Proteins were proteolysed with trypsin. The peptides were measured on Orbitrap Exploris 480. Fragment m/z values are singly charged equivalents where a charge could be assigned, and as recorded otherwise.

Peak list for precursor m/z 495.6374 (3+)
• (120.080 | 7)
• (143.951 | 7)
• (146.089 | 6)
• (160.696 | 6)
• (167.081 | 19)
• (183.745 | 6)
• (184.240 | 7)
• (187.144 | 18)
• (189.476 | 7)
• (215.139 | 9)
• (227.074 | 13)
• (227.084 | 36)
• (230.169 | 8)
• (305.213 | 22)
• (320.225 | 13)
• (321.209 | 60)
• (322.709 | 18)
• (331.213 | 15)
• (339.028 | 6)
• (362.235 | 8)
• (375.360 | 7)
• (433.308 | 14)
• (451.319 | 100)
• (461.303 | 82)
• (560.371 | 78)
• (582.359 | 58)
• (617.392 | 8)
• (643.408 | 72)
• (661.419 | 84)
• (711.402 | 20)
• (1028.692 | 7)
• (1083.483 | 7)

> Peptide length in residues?
8 residues long.

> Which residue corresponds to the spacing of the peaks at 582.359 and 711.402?
They sit 129.043 apart, and that matches glutamate (E) (residue mass 129.043).

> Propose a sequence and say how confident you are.
(+304.21)-GVVTIEMK(+304.21)
Assignment confidence: almost certain, 99%

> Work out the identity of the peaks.
mz,ion
187.144,int. TI-CO
215.139,int. TI
305.213,intact tag
362.235,b1
433.308,a2
451.319,y1
461.303,b2
560.371,b3
582.359,y2
643.408,b4-H2O
661.419,b4
711.402,y3

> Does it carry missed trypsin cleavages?
No missed sites.

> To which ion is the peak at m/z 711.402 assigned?
The ion at m/z 711.402 is y3, corresponding to the last 3 residues (EMK), charge 1+.